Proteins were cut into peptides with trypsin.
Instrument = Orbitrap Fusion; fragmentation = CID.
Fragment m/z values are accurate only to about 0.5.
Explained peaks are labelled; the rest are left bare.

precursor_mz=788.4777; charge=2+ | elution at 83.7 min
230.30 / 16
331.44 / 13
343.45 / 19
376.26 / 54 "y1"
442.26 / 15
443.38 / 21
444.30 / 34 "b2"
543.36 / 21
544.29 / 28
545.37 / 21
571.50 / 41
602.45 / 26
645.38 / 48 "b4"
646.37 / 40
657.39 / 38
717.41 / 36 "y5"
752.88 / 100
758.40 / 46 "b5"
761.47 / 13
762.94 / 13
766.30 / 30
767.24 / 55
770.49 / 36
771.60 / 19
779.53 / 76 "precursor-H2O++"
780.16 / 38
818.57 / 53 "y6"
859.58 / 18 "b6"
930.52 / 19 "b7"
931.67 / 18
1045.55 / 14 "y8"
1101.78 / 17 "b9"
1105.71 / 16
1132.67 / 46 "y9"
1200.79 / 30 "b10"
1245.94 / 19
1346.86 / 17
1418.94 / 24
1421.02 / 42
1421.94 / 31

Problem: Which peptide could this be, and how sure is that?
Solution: {"(+229.16)-TISNITAGNVK(+229.16)": "very strong"}

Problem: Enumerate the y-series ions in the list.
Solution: y1, y5, y6, y8 and y9.

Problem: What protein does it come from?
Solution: Importin subunit alpha (PAPYR_148, A0ABQ8UV00), residues 351 to 361.

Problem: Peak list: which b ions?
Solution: b2, b4, b5, b6, b7, b9 and b10.